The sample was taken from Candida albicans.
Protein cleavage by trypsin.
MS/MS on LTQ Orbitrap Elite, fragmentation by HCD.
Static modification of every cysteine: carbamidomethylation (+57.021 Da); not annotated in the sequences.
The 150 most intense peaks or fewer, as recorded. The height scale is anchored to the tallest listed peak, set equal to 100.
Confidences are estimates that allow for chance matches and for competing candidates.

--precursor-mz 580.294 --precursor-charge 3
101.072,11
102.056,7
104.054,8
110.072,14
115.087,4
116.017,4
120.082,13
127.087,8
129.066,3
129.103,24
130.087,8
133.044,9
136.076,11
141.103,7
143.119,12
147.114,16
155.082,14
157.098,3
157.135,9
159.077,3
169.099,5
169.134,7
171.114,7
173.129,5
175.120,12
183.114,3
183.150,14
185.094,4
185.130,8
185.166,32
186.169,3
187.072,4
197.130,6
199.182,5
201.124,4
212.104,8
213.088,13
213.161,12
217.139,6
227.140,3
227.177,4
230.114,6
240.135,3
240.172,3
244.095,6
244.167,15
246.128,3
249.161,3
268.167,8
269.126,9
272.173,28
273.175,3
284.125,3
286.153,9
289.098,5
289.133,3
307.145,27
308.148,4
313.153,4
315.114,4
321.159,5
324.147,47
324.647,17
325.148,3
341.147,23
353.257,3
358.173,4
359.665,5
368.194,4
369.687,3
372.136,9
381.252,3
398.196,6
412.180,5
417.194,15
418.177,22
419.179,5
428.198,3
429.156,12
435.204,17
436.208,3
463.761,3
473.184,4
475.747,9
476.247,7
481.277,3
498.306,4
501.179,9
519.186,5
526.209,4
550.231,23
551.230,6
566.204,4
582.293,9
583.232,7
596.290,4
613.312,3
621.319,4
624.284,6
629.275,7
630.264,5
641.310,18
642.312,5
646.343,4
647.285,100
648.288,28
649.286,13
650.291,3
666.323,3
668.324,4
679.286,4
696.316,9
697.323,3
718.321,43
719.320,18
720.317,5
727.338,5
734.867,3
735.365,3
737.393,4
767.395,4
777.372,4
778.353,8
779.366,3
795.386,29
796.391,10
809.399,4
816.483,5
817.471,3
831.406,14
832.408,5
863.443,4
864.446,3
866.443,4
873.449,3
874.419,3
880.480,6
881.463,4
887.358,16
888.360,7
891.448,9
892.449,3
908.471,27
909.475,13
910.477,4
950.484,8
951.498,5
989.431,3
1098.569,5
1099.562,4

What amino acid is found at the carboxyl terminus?
Lysine, symbol K.

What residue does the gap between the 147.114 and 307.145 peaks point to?
Gap of 160.031 observed, consistent with residue mass 160.031 for cysteine (C) with carbamidomethylation.

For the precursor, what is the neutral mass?
Computed: 1737.860 Da. Method: (m/z − 1.00728) × 3.

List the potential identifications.
LVGPNCPGLIAPDQCK
Probability correct: 0.99
Alternatives: none

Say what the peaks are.
y5+ at 647.29, y5++ at 324.15, y6+ at 718.32, a2+ at 185.17, b8+ at 795.39, y5+ M+1 at 648.29, b9+ at 908.47, y2+ at 307.15, y1-H2O+ at 129.10, y4+ at 550.23, int(PDQ) at 341.15, y3-NH3+ at 418.18, b6+ at 641.31, y6+ M+1 at 719.32, y5++ M+1 at 324.65, y3+ at 435.20, y1+ at 147.11, y3-H2O+ at 417.19, y7+ at 831.41, int(GP) at 155.08, b9+ M+1 at 909.48, int(PD) at 213.09, y5+ M+2 at 649.29, int(GPNC) at 429.16, b2+ at 213.16, int(GL-CO) at 143.12, Q immonium at 101.07, b8+ M+1 at 796.39, int(PDQC) at 501.18, int(GPN) at 269.13, int(PNC) at 372.14, C(cam) immonium at 133.04, int(IA-CO) at 157.14, b9-NH3+ at 891.45, int(GP-CO) at 127.09, int(IA) at 185.13, y1-NH3+ at 130.09, b8-NH3+ at 778.35, int(PGL) at 268.17, int(PN) at 212.10, int(AP-CO) at 141.10, y5-H2O+ at 629.28, int(GL) at 171.11, a9+ at 880.48, b6-NH3+ at 624.28, y4+ M+1 at 551.23, int(DQ) at 244.10, int(LI-CO) at 199.18, b6+ M+1 at 642.31, y7+ M+1 at 832.41, y6+ M+2 at 720.32, y10+ at 1098.57, int(QC) at 289.10, y6++ at 359.67, y5-NH3+ at 630.26, int(AP) at 169.10, y3-NH3+ M+1 at 419.18, b9+ M+2 at 910.48, int(PD-CO) at 185.09, a8+ at 767.40, y2+ M+1 at 308.15, int(PNCPG) at 526.21, int(CPG) at 315.11, int(LI) at 227.18, int(VGPN) at 368.19, y10+ M+1 at 1099.56, b8-H2O+ at 777.37, a2+ M+1 at 186.17, a6+ at 613.31, b9-NH3+ M+1 at 892.45, y2-H2O+ at 289.13, int(PGLI) at 381.25, b5+ at 481.28, int(APD) at 284.13, y5+ M+3 at 650.29, int(CPGL) at 428.20, int(VG) at 157.10, y5++ M+2 at 325.15, y3+ M+1 at 436.21